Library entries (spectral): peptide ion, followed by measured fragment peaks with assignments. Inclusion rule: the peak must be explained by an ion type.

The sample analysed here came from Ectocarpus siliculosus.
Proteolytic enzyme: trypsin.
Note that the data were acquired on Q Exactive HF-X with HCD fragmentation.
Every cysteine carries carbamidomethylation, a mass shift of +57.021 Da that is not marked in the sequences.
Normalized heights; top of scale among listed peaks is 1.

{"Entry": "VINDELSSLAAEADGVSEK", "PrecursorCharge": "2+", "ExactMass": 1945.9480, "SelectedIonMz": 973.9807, "m_z": [1263.610,976.456,905.422,1176.573,519.277,185.164,1089.539,363.187,359.119,705.341,1376.690,834.383,571.272,634.305,213.159,472.202,1158.570,230.078,1734.788,442.227,147.112], "i": [1.000,0.853,0.688,0.576,0.501,0.494,0.444,0.426,0.409,0.397,0.366,0.349,0.296,0.292,0.273,0.266,0.252,0.231,0.185,0.179,0.163], "label": ["y13","y10","y9","y12","y5","a2","y11","y3","int NDE","y7","y14","y8","b5","y6","b2","int INDE","y12-H2O","int ND","y17","b4","y1"]}
Probability: 99%

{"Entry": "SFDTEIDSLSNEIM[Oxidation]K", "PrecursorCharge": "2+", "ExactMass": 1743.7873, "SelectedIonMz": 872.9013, "m_z": [129.103,207.113,147.113,1052.494,235.108,737.348,120.081,350.135,130.087,1165.579,988.494,562.214,294.149,1101.579,937.464,580.223,328.114,451.182,346.127,433.171], "i": [1.000,0.679,0.498,0.461,0.343,0.298,0.288,0.274,0.261,0.255,0.253,0.218,0.215,0.203,0.191,0.178,0.147,0.137,0.131,0.125], "label": ["y1-H2O","a2","y1","y9","b2","y6","F immonium","b3","y1-NH3","y10","y9-CH4SO","b5-H2O","y2","y10-CH4SO","y8","b5","int DTE-H2O","b4","int DTE","b4-H2O"]}
Probability: 99%

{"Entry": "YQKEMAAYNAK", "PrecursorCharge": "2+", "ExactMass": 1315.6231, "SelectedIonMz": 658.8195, "m_z": [136.076,129.103,1025.510,897.414,292.130,768.373,513.259,568.779,147.113,275.102,568.282,637.331,218.150,549.268,566.295,495.258,332.194,879.399,650.313,130.087,531.259,315.167,102.056,1008.479,101.072,264.135,201.123], "i": [1.000,0.675,0.512,0.472,0.414,0.280,0.238,0.186,0.181,0.180,0.169,0.166,0.154,0.149,0.143,0.117,0.114,0.112,0.107,0.094,0.092,0.078,0.069,0.054,0.040,0.040,0.038], "label": ["Y immonium","y1-H2O","y9","y8","b2","y7","y9(2+)","y10-NH3(2+)","y1","b2-NH3","y10-H2O(2+)","y6","y2","b4","y5","y4","y3","y8-H2O","precursor-NH3(2+)","y1-NH3","b4-H2O","y3-NH3","E immonium","y9-NH3","Q immonium","a2","y2-NH3"]}
Probability: 99%